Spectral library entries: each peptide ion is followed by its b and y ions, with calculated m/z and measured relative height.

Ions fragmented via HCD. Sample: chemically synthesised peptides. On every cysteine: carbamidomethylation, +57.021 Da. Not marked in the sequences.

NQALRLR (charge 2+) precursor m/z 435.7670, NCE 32
175.119 999 y1
243.109 430 b2
288.203 270 y2
314.146 170 b3
378.746 200 y6²⁺
557.388 80 y4
583.331 280 b5
628.425 240 y5
696.415 120 b6

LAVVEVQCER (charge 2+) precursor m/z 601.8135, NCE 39
175.119 290 y1
185.128 989 b2
284.197 280 b3
304.162 70 y2
383.265 20 b4
464.192 170 y3
512.308 10 b5
592.251 290 y4
691.319 629 y5
820.362 999 y6
919.430 859 y7
1018.499 320 y8
1089.536 150 y9

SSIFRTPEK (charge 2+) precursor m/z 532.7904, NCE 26
147.113 529 y1
175.071 250 b2
276.155 40 y2
288.155 90 b3
346.690 10 b6²⁺
373.208 290 y3
389.216 110 y6²⁺
395.216 10 b7²⁺
435.224 20 b4
445.758 739 y7²⁺
459.738 30 b8²⁺
474.256 120 y4
489.274 440 y8²⁺
591.325 160 b5
630.357 280 y5
692.373 320 b6
777.425 999 y6
890.509 420 y7
918.468 879 b8
977.541 40 y8

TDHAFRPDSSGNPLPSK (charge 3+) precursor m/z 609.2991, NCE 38
147.113 360 y1
217.082 50 b2
234.145 519 y2
331.198 999 y3
354.141 270 b3
364.677 10 b6²⁺
425.178 140 b4
444.282 20 y4
470.717 40 b8²⁺
514.233 20 b9²⁺
541.334 40 y5
557.749 40 b10²⁺
572.246 50 b5
586.260 210 b11²⁺
643.281 839 b12²⁺
691.808 50 b13²⁺
701.360 60 y13²⁺
728.347 80 b6
736.878 50 y14²⁺
940.427 70 b8
1171.513 100 b11
1285.556 270 b12

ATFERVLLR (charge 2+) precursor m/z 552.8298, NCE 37
173.092 210 b2
175.119 999 y1
288.203 120 y2
303.156 30 b5²⁺
320.160 10 b3
328.732 350 y5²⁺
352.690 30 b6²⁺
393.253 50 y6²⁺
401.287 180 y3
449.203 20 b4
466.787 100 y7²⁺
500.355 330 y4
517.311 80 y8²⁺
605.304 190 b5
656.457 10 y5
704.373 160 b6
785.499 10 y6
817.457 380 b7
930.541 360 b8
932.568 20 y7

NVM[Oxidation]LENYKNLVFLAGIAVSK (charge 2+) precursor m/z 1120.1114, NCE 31
147.113 180 y1
214.119 420 b2
234.145 869 y2
333.213 509 y3
361.154 799 b3
404.250 999 y4
474.238 300 b4
517.334 210 y5
574.356 969 y6
603.281 400 b5
618.308 340 b10²⁺
645.393 619 y7
667.842 270 b11²⁺
717.324 90 b6
741.376 440 b12²⁺
758.477 490 y8
797.919 320 b13²⁺
833.437 210 b14²⁺
861.948 290 b15²⁺
880.387 280 b7
883.496 90 y16²⁺
905.545 879 y9
1004.614 390 y10
1013.556 350 y18²⁺
1117.698 270 y11
1122.525 210 b9
1231.741 490 y12
1235.609 180 b10
1334.677 340 b11
1359.836 420 y13
1481.746 110 b12
1522.899 270 y14
1636.942 370 y15
1765.985 190 y16
1879.069 70 y17